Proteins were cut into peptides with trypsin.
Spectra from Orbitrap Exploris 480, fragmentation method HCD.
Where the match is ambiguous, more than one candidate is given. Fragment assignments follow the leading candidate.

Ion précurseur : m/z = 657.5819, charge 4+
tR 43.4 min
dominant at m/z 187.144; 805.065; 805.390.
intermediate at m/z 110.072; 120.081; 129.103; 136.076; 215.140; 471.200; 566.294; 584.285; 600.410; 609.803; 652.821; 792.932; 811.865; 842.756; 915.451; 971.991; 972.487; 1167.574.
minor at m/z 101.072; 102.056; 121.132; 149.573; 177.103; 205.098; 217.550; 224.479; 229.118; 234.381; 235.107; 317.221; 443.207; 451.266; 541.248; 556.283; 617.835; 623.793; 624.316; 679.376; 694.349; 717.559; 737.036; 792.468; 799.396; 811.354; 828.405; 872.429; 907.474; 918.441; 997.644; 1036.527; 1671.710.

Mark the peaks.
immonium E at 102.056, immonium H at 110.072, immonium F at 120.081, immonium Y at 136.076, int(GF-CO) at 177.103, a2 at 187.144, int(GF) at 205.098, b2 at 215.140, int(DI) at 229.118, y3 at 451.266, int(GFEH) at 471.200, y4 at 566.294, y9++ at 584.285, y10++ at 652.821, y5 at 679.376, y18+++ at 737.036, y6 at 792.468, y20+++ at 805.065, y13++ at 828.405, y21+++ at 842.756, y7 at 907.474, y15++ at 915.451, b16++ at 918.441, y16++ at 971.991, b9 at 972.487, y8 at 1036.527, y9 at 1167.574

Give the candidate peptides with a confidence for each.
TLGFEHISSLTHHMEDILDYIR
ID confidence: high, 99%

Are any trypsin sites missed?
No site was missed.

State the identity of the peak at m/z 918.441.
m/z 918.441 represents b16++, namely the first 16 residues (TLGFEHISSLTHHMED), charge 2+.